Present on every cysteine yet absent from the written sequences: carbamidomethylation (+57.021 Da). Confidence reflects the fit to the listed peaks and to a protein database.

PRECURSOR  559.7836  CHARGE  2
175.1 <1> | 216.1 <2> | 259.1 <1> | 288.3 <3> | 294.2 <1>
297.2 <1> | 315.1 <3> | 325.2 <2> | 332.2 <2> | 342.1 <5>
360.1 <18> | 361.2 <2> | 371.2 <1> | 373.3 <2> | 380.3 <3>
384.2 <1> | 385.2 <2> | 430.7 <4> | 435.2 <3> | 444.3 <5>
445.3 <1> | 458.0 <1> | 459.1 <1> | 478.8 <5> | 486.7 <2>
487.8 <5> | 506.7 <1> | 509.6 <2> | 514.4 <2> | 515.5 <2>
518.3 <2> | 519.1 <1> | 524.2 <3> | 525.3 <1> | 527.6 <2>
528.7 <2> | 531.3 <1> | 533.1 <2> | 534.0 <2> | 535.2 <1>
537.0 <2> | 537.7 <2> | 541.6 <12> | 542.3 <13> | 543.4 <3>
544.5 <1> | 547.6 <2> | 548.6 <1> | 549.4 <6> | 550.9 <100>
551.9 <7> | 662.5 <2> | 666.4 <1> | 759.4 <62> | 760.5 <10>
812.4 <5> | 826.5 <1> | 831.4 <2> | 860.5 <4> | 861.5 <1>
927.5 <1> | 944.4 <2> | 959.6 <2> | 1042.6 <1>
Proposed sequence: GSNTPINM[Oxidation]IR
Estimated probability: 0.99
Also possible: nothing close
PTMs: oxidation on M8; Chemical formula: C45H79N15O16S; Bond coverage: 7 of 9; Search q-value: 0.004; Protein match: Small ribosomal subunit protein uS5 (rpsE, P21467); Position in protein: 129-138; Taxon: Bacillus subtilis; Precursor neutral mass: 1117.553 Da
Annotated peaks:
| m/z | ion |
|---|---|
| 288.3 | y2 |
| 342.1 | b4-H2O |
| 360.1 | b4 |
| 361.2 | b4+i |
| 380.3 | y6²⁺ |
| 430.7 | y7²⁺ |
| 435.2 | y3 |
| 478.8 | y8-H2O²⁺ |
| 487.8 | y8²⁺ |
| 542.3 | a6 |
| 549.4 | y4 |
| 550.9 | p-H2O²⁺ |
| 759.4 | y6 |
| 760.5 | y6+i |
| 860.5 | y7 |
| 861.5 | y7+i |
| 944.4 | b9 |

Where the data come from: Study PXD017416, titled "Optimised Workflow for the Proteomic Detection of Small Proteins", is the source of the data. Taxonomy: Bacillus subtilis subsp. subtilis str. 168. Sample details: strain: 168 trp+; material: cells (intracellular proteins); extract: Lys-C digest; method: LTQ Orbitrap Elite, CID. MS2 fragmentation method: CID. Low-resolution MS/MS; allow 0.5 m/z on fragment masses.